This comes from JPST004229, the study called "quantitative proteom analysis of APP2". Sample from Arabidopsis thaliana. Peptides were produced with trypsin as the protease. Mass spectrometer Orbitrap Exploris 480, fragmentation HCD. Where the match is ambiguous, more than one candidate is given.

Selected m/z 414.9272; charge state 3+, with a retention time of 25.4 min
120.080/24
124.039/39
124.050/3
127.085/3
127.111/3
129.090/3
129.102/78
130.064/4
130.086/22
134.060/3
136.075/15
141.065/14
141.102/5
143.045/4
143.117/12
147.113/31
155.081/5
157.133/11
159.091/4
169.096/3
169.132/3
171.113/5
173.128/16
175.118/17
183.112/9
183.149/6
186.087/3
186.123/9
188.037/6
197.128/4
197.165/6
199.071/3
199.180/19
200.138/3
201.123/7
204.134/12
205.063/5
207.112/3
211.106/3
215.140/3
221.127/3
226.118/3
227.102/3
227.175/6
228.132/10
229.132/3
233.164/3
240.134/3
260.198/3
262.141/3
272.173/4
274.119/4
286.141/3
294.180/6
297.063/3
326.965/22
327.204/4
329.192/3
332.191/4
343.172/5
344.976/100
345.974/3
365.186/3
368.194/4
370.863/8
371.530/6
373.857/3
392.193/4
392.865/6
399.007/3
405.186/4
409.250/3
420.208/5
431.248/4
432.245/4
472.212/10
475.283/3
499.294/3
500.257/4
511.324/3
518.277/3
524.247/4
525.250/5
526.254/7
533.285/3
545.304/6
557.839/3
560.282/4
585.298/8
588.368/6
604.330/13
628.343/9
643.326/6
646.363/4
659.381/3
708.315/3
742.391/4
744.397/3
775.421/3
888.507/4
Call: KLLIEKEELK (0.90)
Calculated monoisotopic mass: 1241.7595 Da; Bond coverage: 6 of 9; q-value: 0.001; Residues whose order the peaks leave open: E5-K6
Ion assignments: [(147.113, "y1"), (260.198, "y2"), (518.277, "y4"), (775.421, "y6"), (888.507, "y7"), (557.839, "y9 2+"), (129.102, "y1-H2O"), (130.086, "y1-NH3"), (169.132, "b3-H2O 2+"), (409.250, "precursor-NH3 3+")]